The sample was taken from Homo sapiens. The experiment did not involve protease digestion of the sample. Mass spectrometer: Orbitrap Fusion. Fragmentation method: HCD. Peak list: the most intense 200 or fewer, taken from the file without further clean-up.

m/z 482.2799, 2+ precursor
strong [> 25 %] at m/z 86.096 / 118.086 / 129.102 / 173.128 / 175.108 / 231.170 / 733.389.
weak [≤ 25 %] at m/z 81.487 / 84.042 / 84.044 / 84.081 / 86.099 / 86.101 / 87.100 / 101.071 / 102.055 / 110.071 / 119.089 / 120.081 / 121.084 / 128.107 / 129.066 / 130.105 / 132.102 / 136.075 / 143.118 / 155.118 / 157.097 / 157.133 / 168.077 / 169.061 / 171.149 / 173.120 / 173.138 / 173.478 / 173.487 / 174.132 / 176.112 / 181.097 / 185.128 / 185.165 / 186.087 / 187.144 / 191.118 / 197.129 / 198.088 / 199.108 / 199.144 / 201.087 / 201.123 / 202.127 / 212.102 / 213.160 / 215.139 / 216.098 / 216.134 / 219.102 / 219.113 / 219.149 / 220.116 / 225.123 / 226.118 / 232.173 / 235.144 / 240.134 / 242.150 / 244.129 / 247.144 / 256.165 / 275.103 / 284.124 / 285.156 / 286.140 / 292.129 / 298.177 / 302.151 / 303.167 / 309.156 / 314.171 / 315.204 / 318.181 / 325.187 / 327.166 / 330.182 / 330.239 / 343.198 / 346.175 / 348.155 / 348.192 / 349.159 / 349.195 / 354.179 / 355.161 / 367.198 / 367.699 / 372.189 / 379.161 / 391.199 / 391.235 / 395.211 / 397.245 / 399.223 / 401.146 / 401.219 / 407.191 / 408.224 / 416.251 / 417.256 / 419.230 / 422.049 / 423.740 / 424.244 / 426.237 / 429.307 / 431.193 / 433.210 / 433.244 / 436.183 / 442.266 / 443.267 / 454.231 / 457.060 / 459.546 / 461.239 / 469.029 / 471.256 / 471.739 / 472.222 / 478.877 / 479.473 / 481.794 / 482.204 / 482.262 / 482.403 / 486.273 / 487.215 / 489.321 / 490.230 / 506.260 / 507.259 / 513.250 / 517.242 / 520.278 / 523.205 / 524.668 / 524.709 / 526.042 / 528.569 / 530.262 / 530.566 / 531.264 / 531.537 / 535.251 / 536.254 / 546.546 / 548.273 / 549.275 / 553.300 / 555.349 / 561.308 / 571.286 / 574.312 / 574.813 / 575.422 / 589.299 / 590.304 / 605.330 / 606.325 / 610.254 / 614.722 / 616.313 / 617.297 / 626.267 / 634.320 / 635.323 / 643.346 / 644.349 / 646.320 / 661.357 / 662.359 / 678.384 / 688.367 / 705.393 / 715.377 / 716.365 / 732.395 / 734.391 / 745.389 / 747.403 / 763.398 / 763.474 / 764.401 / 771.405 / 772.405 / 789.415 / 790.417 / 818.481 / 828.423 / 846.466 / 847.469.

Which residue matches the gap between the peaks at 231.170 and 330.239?
The separation is 99.069, consistent with valine (V) at residue mass 99.068.

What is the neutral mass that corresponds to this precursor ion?
The calculation (m/z − 1.00728) × 2 returns 962.545 Da.

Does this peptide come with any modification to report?
Modifications to report: none.

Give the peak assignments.
118.086 = y1 +V; 231.170 = y2 +L; 330.239 = y3 +V; 429.307 = y4 +V; 292.129 = b2 +YQ; 379.161 = b3 +S; 436.183 = b4 +G; 535.251 = b5 +V; 634.320 = b6 +V; 733.389 = b7 +V; 846.466 = b8 +L; 213.160 = y2-H2O; 275.103 = b2-NH3; 517.242 = b5-H2O; 616.313 = b6-H2O; 617.297 = b6-NH3; 715.377 = b7-H2O; 716.365 = b7-NH3; 507.259 = a5; 606.325 = a6; 705.393 = a7; 818.481 = a8; 226.118 = int. SGV-H2O; 244.129 = int. SGV; 256.165 = int. GVV; 343.198 = int. SGVV; 372.189 = int. QSGV; 84.044 = imm Q-NH3; 86.096 = imm L/I; 101.071 = imm Q; 136.075 = imm Y; 87.100 = imm L/I iso1; 119.089 = y1 iso1; 232.173 = y2 iso1; 536.254 = b5 iso1; 635.323 = b6 iso1; 734.391 = b7 iso1; 847.469 = b8 iso1

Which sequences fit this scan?
YQSGVVVLV
Estimated probability: 0.99
Alternative assignments: nothing close
Another precursor seems to contribute: TVFAEIQGV (2+, m/z 482.26): 175.108 = y2; 201.123 = b2; 303.167 = y3; 348.192 = b3; 416.251 = y4; 419.230 = b4; 548.273 = b5; 661.357 = b6; 763.398 = y7; 789.415 = b7